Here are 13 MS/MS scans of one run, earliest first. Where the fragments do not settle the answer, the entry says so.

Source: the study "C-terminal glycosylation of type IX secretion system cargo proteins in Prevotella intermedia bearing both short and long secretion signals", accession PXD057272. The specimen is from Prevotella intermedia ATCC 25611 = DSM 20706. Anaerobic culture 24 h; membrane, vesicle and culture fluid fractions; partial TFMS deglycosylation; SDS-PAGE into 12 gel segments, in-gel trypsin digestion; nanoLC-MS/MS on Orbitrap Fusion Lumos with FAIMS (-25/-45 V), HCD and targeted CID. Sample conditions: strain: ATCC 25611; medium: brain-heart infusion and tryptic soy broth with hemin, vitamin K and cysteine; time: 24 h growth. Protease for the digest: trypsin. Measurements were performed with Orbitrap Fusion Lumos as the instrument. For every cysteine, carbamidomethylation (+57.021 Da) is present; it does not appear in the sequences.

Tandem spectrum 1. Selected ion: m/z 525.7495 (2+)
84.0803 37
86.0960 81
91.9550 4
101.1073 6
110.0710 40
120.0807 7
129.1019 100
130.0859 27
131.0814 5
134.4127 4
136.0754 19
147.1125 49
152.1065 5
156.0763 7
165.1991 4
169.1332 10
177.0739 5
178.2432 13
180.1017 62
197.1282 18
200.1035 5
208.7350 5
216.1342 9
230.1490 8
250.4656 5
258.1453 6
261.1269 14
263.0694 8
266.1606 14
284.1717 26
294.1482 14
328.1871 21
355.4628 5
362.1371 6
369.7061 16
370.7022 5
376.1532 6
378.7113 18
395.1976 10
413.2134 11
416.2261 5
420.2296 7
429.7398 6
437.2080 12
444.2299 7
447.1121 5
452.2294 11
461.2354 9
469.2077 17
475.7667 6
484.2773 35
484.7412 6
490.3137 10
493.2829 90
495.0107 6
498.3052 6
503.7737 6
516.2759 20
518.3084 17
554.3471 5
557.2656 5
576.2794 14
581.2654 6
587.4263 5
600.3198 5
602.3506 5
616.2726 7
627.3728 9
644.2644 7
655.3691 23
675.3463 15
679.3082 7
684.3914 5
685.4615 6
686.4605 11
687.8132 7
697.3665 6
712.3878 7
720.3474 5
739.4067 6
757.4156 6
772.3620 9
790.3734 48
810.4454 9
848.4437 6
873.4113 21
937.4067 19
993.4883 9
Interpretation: no confident match
Measured neutral mass: 1049.484 Da

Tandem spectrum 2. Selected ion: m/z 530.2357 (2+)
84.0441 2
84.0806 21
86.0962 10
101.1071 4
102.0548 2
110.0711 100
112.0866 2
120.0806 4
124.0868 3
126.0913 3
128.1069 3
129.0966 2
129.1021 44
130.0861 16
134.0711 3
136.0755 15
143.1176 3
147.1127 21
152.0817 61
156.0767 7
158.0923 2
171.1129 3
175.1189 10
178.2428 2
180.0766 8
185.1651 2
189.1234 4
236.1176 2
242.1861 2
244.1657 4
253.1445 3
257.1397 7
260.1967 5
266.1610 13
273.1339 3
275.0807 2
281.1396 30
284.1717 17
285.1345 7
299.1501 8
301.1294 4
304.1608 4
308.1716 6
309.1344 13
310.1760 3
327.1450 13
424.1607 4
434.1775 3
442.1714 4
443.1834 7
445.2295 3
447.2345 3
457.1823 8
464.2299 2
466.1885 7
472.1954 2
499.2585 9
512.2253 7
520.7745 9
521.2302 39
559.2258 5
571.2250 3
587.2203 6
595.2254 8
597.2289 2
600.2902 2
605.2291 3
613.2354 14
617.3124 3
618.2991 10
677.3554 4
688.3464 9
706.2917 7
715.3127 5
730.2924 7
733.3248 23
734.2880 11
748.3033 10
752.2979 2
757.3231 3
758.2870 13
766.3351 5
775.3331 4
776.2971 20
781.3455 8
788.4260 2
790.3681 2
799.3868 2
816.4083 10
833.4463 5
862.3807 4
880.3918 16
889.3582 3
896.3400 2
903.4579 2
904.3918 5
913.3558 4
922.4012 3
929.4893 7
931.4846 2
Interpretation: [Acetyl]-HFDGNYHK
Confidence: very likely, 90%
Could also be: n/a
Theoretical neutral mass: 1058.4570 Da
Backbone bonds with an ion: 7 of 7
Measured neutral mass: 1058.457 Da
Residues the ladder does not order: none
Peak annotations: 147.1127: y1 | 284.1717: y2 | 447.2345: y3 | 281.1396: y4++ | 618.2991: y5 | 733.3248: y6 | 880.3918: y7 | 180.0766: b1 | 327.1450: b2 | 442.1714: b3 | 613.2354: b5 | 776.2971: b6 | 913.3558: b7 | 457.1823: b7++ | 129.1021: y1-H2O | 130.0861: y1-NH3 | 266.1610: y2-H2O | 715.3127: y6-H2O | 862.3807: y7-H2O | 309.1344: b2-H2O | 424.1607: b3-H2O | 595.2254: b5-H2O | 758.2870: b6-H2O | 152.0817: a1 | 299.1501: a2 | 748.3033: a6 | 521.2302: p-H2O++ | 273.1339: internal YH-CO | 301.1294: internal YH | 472.1954: internal GNYH | 84.0806: Imm-K-NH3 | 101.1071: Imm-K | 110.0711: Imm-H | 120.0806: Imm-F | 136.0755: Imm-Y

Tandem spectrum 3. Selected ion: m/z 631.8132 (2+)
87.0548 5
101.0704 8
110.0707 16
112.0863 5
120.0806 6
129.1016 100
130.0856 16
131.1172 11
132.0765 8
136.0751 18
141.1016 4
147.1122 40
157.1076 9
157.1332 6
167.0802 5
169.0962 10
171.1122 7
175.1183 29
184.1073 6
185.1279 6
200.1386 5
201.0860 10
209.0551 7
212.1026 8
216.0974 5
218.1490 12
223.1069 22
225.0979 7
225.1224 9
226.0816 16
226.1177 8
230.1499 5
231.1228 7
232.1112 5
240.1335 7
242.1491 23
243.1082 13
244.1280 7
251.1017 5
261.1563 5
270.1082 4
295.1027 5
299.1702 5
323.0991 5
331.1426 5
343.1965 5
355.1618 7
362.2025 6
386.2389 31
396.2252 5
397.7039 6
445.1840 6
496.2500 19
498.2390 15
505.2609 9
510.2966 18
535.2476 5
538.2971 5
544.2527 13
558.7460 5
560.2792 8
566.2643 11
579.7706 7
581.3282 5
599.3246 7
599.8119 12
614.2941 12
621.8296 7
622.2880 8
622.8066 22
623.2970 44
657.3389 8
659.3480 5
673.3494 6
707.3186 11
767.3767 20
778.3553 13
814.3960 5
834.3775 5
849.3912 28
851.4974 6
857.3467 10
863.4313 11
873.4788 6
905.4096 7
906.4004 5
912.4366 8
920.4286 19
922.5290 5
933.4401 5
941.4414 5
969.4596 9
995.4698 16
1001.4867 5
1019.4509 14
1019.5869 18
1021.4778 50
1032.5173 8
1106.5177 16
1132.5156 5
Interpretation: IQTAAASDE[Methyl]NTK
Confidence: very likely, 85%
Could also be: other [long shot, 15%]
Theoretical neutral mass: 1261.6150 Da
Backbone bonds with an ion: 8 of 11
Organism: Prevotella intermedia
Measured neutral mass: 1261.612 Da
Residues the ladder does not order: I1-Q2, S7-D8, N10-T11
Peak annotations: 147.1122: y1 | 362.2025: y3 | 505.2609: y4 | 707.3186: y6 | 778.3553: y7 | 849.3912: y8 | 920.4286: y9 | 1021.4778: y10 | 242.1491: b2 | 343.1965: b3 | 129.1016: y1-H2O | 130.0856: y1-NH3 | 230.1499: y2-H2O | 1132.5156: y11-NH3 | 566.2643: y11-H2O++ | 225.1224: b2-NH3 | 396.2252: b4-H2O | 538.2971: b6-H2O | 622.8066: p-H2O++ | 623.2970: p-NH3++ | 226.1177: internal TAA-H2O | 244.1280: internal TAA | 87.0548: Imm-N | 101.0704: Imm-Q

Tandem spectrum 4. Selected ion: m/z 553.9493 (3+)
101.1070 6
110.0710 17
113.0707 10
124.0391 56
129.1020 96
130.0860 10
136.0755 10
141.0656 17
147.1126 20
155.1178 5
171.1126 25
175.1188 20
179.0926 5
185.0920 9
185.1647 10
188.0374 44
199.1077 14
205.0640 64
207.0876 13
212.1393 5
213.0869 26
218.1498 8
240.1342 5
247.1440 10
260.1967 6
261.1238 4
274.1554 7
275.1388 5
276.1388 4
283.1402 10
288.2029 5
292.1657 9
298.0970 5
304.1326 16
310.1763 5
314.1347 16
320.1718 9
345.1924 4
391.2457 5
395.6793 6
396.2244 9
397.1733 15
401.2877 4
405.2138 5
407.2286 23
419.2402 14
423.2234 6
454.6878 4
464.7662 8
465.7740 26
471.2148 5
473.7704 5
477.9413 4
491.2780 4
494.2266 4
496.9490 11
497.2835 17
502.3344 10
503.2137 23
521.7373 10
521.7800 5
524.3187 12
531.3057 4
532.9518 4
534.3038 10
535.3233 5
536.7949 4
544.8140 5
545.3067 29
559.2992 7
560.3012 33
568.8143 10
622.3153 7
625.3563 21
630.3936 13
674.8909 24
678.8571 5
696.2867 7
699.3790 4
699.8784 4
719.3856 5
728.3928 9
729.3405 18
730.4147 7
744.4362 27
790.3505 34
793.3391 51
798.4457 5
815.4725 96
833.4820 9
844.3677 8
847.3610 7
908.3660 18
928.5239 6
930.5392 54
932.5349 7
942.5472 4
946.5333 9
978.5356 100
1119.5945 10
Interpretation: GM[Oxidation]VLCHP[Oxidation]GQIKPYK
Confidence: likely, 65%
Could also be: GM[Oxidation]VLCH[Oxidation]PGQIKPYK [long shot, 10%]; other [long shot, 25%]
Same sequence; the site is what is uncertain.
Measured neutral mass: 1658.826 Da
Peak annotations, assuming the first: 147.1126: y1 | 310.1763: y2 | 407.2286: y3 | 535.3233: y4 | 833.4820: y7 | 946.5333: y8 | 473.7704: y8++ | 622.3153: y10++ | 678.8571: y11++ | 728.3928: y12++ | 205.0640: b2 | 304.1326: b3 | 129.1020: y1-H2O | 130.0860: y1-NH3 | 292.1657: y2-H2O | 141.0656: b2-CH4SO | 240.1342: b3-CH4SO | 276.1388: a3 | 101.1070: Imm-K | 110.0710: Imm-H | 136.0755: Imm-Y

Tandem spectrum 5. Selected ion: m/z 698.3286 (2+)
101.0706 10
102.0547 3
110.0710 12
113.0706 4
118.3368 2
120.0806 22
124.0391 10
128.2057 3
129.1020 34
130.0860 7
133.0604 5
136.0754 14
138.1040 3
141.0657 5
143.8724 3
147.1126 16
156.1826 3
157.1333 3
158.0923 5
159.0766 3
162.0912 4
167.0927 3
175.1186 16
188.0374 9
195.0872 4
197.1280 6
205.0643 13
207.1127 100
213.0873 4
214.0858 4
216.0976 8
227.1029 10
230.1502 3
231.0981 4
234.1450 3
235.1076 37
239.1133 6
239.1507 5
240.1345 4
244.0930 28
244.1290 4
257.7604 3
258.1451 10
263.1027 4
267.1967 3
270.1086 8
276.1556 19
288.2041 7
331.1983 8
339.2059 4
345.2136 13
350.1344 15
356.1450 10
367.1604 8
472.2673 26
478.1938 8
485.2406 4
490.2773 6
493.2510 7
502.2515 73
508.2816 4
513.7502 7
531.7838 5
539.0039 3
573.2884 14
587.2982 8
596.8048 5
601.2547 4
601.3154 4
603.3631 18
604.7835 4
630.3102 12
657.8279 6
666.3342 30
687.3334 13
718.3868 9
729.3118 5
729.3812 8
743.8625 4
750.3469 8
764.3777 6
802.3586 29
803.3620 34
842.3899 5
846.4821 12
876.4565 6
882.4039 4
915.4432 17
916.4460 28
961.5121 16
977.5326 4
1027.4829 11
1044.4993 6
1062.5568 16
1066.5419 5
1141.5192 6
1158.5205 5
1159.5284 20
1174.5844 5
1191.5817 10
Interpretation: GM[Oxidation]ETDKDIW[Oxidation]IR
Confidence: toss-up, 40%
Could also be: other [toss-up, 60%]
Measured neutral mass: 1394.643 Da
Peak annotations: 175.1186: y1 | 288.2041: y2 | 490.2773: y3 | 603.3631: y4 | 718.3868: y5 | 846.4821: y6 | 961.5121: y7 | 1062.5568: y8 | 531.7838: y8++ | 205.0643: b2 | 158.0923: y1-NH3 | 472.2673: y3-H2O | 1174.5844: y9-NH3 | 587.2982: y9-H2O++ | 141.0657: b2-CH4SO | 270.1086: b3-CH4SO | 842.3899: b8-CH4SO | 666.3342: p-CH4SO++ | 102.0547: Imm-E

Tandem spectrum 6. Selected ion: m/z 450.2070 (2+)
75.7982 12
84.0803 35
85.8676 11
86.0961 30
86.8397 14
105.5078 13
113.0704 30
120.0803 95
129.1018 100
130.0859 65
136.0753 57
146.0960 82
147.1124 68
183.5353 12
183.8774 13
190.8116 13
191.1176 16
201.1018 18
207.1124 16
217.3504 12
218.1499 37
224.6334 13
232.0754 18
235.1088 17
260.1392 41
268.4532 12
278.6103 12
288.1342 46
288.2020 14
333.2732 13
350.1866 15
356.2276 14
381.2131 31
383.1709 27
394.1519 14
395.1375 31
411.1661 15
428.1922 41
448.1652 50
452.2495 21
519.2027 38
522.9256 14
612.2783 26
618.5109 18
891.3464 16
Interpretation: [Delta:H(2)C(2)]-FNCAYAK
Confidence: very likely, 90%
Could also be: n/a
Theoretical neutral mass: 898.4007 Da
Backbone bonds with an ion: 5 of 6
Measured neutral mass: 898.399 Da
Residues the ladder does not order: F1-N2
Peak annotations: 147.1124: y1 | 218.1499: y2 | 381.2131: y3 | 452.2495: y4 | 612.2783: y5 | 288.1342: b2 | 448.1652: b3 | 519.2027: b4 | 129.1018: y1-H2O | 130.0859: y1-NH3 | 146.0960: a1 | 260.1392: a2 | 207.1124: internal AY-CO | 232.0754: internal CA | 235.1088: internal AY | 395.1375: internal CAY | 84.0803: Imm-K-NH3 | 120.0803: Imm-F | 136.0753: Imm-Y

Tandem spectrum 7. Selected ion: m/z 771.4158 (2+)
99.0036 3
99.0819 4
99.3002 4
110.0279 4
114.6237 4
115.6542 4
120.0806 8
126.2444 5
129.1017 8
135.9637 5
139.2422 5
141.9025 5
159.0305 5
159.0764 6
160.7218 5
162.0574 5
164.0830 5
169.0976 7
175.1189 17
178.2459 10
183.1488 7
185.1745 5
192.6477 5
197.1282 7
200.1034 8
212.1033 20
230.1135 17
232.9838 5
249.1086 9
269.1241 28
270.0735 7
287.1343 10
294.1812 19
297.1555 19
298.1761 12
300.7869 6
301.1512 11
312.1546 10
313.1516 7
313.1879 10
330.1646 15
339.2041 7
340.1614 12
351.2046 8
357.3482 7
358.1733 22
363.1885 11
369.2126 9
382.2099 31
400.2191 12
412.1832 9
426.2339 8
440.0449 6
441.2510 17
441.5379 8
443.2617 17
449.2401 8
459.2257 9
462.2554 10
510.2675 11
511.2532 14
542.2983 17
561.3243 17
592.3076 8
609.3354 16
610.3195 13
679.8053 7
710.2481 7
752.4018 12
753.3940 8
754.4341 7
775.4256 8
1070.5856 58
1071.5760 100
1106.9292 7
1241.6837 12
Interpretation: ASAAGLPAQN[Deamidated]VVVSEK
Confidence: likely, 80%
Could also be: other [long shot, 20%]
Measured neutral mass: 1540.817 Da
Peak annotations: 363.1885: y3 | 462.2554: y4 | 561.3243: y5 | 775.4256: y7 | 1071.5760: y10 | 1241.6837: y12 | 159.0764: b2 | 230.1135: b3 | 301.1512: b4 | 358.1733: b5 | 129.1017: y1-H2O | 212.1033: b3-H2O | 340.1614: b5-H2O | 200.1034: internal AAG | 287.1343: internal SAAG | 297.1555: internal PAQ | 313.1879: internal AAGL | 339.2041: internal AGLP | 412.1832: internal PAQN[Deamidated] | 511.2532: internal PAQN[Deamidated]V | 610.3195: internal PAQN[Deamidated]VV

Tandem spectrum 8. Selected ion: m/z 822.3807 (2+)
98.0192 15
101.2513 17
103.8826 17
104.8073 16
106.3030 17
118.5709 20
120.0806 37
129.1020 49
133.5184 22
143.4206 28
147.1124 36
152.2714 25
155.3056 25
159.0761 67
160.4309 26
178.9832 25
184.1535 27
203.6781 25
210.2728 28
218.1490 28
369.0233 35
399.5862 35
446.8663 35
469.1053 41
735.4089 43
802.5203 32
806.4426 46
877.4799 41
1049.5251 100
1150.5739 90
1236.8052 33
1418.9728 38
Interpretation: MGTW[Oxidation]TGDAAAVEFAAK with an M+2 precursor
Confidence: toss-up, 45%
Could also be: M[Oxidation]GTWTGDAAAVEFAAK with an M+2 precursor [toss-up, 45%]
Same sequence; the site is what is uncertain.
Organism: Prevotella intermedia
Measured neutral mass: 1642.747 Da (M+2 peak)
Peak annotations, assuming the first: 147.1124: y1 | 218.1490: y2 | 735.4089: y7 | 806.4426: y8 | 877.4799: y9 | 1049.5251: y11 | 1150.5739: y12 | 129.1020: y1-H2O | 120.0806: Imm-F

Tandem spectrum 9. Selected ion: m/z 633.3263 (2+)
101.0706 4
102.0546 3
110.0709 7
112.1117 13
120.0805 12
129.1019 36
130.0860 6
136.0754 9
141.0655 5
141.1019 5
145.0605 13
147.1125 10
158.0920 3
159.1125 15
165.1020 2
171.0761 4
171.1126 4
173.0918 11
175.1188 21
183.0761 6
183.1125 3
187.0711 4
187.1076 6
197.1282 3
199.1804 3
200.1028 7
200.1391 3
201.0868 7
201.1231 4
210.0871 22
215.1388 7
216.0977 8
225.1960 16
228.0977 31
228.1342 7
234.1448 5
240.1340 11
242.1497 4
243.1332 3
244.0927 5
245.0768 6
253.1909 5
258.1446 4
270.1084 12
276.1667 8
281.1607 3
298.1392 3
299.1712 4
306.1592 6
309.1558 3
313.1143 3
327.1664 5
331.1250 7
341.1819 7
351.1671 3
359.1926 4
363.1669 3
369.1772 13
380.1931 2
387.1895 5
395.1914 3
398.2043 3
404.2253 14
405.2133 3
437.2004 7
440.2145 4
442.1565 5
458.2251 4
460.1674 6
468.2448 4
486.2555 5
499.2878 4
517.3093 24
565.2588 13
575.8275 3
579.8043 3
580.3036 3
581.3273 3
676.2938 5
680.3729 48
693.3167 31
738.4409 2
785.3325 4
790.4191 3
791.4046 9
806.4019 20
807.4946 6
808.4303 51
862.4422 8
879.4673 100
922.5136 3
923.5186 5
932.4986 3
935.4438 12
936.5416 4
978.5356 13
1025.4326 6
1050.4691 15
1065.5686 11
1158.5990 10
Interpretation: [Acetyl]-ASSVAQYLQTR
Confidence: very likely, 85%
Could also be: other [long shot, 15%]
Theoretical neutral mass: 1264.6412 Da
Backbone bonds with an ion: 9 of 10
Measured neutral mass: 1264.638 Da
Residues the ladder does not order: A1-S2
Peak annotations: 175.1188: y1 | 276.1667: y2 | 404.2253: y3 | 517.3093: y4 | 680.3729: y5 | 808.4303: y6 | 879.4673: y7 | 978.5356: y8 | 1065.5686: y9 | 201.0868: b2 | 387.1895: b4 | 458.2251: b5 | 158.0920: y1-NH3 | 790.4191: y6-H2O | 791.4046: y6-NH3 | 183.0761: b2-H2O | 270.1084: b3-H2O | 369.1772: b4-H2O | 440.2145: b5-H2O | 173.0918: a2 | 359.1926: a4 | 159.1125: internal SV-CO | 171.1126: internal VA | 187.1076: internal SV | 200.1028: internal AQ | 240.1340: internal SVA-H2O | 242.1497: internal LQ | 258.1446: internal SVA | 299.1712: internal VAQ | 363.1669: internal AQY | 405.2133: internal QYL | 101.0706: Imm-Q | 136.0754: Imm-Y

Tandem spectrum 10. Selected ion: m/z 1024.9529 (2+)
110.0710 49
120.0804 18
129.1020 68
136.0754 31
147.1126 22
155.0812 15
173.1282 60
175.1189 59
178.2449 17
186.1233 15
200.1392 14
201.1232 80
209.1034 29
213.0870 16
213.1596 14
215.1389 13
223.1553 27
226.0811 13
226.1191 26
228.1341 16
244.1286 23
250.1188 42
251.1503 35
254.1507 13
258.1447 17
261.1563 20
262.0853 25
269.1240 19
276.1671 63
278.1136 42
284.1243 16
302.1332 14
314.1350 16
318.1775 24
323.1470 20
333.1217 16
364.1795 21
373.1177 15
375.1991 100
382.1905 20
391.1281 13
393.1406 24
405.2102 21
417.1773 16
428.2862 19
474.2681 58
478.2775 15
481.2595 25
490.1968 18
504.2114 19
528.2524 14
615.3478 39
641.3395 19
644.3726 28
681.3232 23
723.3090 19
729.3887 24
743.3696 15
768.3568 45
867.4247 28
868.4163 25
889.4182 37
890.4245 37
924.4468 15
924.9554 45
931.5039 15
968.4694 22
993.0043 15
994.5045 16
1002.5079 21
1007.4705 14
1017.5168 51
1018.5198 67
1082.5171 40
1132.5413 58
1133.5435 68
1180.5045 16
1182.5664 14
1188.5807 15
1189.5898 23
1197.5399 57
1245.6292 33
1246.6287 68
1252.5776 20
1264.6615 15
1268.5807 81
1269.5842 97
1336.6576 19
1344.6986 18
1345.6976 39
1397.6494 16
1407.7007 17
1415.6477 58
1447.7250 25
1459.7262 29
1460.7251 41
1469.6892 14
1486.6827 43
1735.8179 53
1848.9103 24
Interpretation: ATENM[Oxidation]AFADNTVSM[Dioxidation]LETR
Confidence: very likely, 85%
Could also be: other [long shot, 15%]
Theoretical neutral mass: 2047.8827 Da
Backbone bonds with an ion: 13 of 17
Measured neutral mass: 2047.891 Da
Residues the ladder does not order: A1-E3, N4-M5, M14-L15
Peak annotations: 175.1189: y1 | 276.1671: y2 | 405.2102: y3 | 681.3232: y5 | 768.3568: y6 | 867.4247: y7 | 968.4694: y8 | 1082.5171: y9 | 1197.5399: y10 | 1268.5807: y11 | 1415.6477: y12 | 1486.6827: y13 | 302.1332: b3 | 1397.6494: y12-H2O | 155.0812: b2-H2O | 284.1243: b3-H2O | 333.1217: internal NM[Oxidation]A | 373.1177: internal ENM[Oxidation]-H2O | 391.1281: internal ENM[Oxidation] | 120.0804: Imm-F | 1269.5842: y11 M+1

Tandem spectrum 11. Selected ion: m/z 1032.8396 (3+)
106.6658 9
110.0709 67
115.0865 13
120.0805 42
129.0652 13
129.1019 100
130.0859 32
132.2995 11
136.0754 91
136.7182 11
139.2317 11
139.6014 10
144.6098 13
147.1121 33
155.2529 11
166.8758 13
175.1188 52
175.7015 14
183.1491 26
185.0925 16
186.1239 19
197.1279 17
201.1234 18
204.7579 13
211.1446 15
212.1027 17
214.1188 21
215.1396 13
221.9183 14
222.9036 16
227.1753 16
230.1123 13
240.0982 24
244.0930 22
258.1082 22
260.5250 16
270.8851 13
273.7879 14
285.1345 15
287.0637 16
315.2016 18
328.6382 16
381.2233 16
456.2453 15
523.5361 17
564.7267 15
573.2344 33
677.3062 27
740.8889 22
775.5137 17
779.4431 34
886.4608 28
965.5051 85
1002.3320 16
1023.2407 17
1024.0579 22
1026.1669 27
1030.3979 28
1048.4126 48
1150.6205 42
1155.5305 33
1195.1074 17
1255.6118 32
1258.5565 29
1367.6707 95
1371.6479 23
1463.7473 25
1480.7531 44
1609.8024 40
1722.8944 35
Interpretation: EQYFHNDNPIILELGCGKGEYTVGLAR with an M+3 precursor
Confidence: near certain, 99%
Could also be: n/a
Theoretical neutral mass: 3092.5026 Da
Backbone bonds with an ion: 13 of 26
Organism: Prevotella intermedia
Measured neutral mass: 3095.497 Da (M+3 peak)
Residues the ladder does not order: E1-Q2, Y3-H5, N6-N8, G15-C16, G17-K18, G19-E20, Y21-A26
Peak annotations: 175.1188: y1 | 779.4431: y7 | 965.5051: y9 | 1150.6205: y11 | 1367.6707: y13 | 1480.7531: y14 | 740.8889: y14++ | 1609.8024: y15 | 1722.8944: y16 | 1195.1074: y22++ | 258.1082: b2 | 1048.4126: b8 | 573.2344: b9++ | 1258.5565: b10 | 1371.6479: b11 | 381.2233: y7-H2O++ | 1463.7473: y14-NH3 | 240.0982: b2-H2O | 1030.3979: b8-H2O | 564.7267: b9-NH3++ | 677.3062: b11-H2O++ | 230.1123: a2 | 1026.1669: p-NH3+++ | 183.1491: internal PI-CO | 186.1239: internal GK | 201.1234: internal TV | 211.1446: internal PI | 212.1027: internal NP | 227.1753: internal II | 285.1345: internal FH | 110.0709: Imm-H | 120.0805: Imm-F | 136.0754: Imm-Y

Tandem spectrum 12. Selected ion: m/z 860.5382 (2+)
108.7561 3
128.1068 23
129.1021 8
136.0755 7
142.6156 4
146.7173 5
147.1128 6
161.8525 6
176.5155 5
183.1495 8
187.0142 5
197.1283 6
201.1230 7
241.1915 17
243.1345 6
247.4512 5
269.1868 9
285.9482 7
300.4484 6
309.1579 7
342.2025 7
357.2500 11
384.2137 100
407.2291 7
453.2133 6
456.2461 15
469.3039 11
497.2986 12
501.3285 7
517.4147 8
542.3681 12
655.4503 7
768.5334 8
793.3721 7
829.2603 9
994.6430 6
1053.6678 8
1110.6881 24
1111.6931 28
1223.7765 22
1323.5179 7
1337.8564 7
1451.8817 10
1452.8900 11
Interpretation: [Acetyl]-LLDIIGDVALIGKPIK
Confidence: very likely, 85%
Could also be: other [long shot, 15%]
Theoretical neutral mass: 1719.0546 Da
Backbone bonds with an ion: 10 of 15
Measured neutral mass: 1719.062 Da
Residues the ladder does not order: L1-L2, D7-A9, G12-K13, P14-I15
Peak annotations: 147.1128: y1 | 357.2500: y3 | 542.3681: y5 | 655.4503: y6 | 768.5334: y7 | 1053.6678: y10 | 1110.6881: y11 | 1223.7765: y12 | 1451.8817: y14 | 269.1868: b2 | 384.2137: b3 | 497.2986: b4 | 129.1021: y1-H2O | 128.1068: a1 | 241.1915: a2 | 469.3039: a4 | 342.2025: internal LDI | 1111.6931: y11 M+1 | 1452.8900: y14 M+1

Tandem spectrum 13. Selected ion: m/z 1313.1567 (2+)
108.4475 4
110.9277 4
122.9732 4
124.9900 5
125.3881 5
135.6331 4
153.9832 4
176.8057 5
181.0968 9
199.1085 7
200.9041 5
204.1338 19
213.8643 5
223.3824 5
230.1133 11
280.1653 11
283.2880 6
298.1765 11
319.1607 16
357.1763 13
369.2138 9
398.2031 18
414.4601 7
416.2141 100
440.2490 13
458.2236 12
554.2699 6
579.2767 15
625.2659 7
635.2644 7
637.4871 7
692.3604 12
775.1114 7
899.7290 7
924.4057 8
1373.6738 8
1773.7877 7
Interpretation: LDQTPTVAAIAAFQDYLDLYPN[Deamidated]GK
Confidence: very likely, 90%
Could also be: n/a
Theoretical neutral mass: 2624.3010 Da
Backbone bonds with an ion: 7 of 23
Measured neutral mass: 2624.299 Da
Residues the ladder does not order: L1-Q3, P5-D18, G23-K24
Peak annotations: 204.1338: y2 | 319.1607: y3 | 416.2141: y4 | 579.2767: y5 | 692.3604: y6 | 357.1763: b3 | 458.2236: b4 | 398.2031: y4-H2O | 181.0968: internal TP-H2O | 199.1085: internal TP | 230.1133: internal QT | 280.1653: internal PTV-H2O | 298.1765: internal PTV | 369.2138: internal PTVA | 440.2490: internal PTVAA